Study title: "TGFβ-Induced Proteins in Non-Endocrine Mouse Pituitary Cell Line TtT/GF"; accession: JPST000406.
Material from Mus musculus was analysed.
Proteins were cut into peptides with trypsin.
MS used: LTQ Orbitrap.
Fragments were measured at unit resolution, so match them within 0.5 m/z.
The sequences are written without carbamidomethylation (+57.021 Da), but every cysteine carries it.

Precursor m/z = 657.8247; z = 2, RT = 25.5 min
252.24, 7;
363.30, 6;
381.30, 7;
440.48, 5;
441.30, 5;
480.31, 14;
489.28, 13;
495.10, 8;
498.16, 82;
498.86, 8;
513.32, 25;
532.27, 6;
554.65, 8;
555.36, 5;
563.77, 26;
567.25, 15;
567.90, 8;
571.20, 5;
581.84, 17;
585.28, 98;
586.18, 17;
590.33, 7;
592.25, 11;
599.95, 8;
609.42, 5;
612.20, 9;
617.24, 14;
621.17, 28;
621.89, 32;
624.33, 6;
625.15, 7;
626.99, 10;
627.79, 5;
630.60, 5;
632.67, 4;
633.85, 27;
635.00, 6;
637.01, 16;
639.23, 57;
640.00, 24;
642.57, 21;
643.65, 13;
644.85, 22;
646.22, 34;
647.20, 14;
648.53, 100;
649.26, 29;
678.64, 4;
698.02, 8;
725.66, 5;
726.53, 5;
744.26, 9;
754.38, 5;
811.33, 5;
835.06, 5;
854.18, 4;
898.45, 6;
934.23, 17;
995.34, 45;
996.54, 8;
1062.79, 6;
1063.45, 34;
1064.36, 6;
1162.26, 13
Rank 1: MGMPSGHHVEVK(+6)
Confidence: 99%
Chemical formula: C49[13C]6H89N17O16S2 | Theoretical neutral mass: 1313.6316 Da | Precursor error: +2.5 ppm | Matched intensity: 41% | Protein match: Zinc finger CCCH-type antiviral protein 1 (Zc3hav1, Q3UPF5) | Taxon: Mus musculus | Neutral mass: 1313.635 Da
Explained peaks: y2 252.24, y3 381.30, y4 480.31, y5 617.24, y6 754.38, y7 811.33, y8 898.45, y9 995.34, y9 2+ 498.16, y10 2+ 563.77, y11 2+ 592.25, b7 698.02, b8 835.06, b9 934.23, b10 1063.45, b11 1162.26, b11 2+ 581.84, y9-H2O 2+ 489.28, precursor-H2O 2+ 648.53, y9 iso1 996.54, b10 iso1 1064.36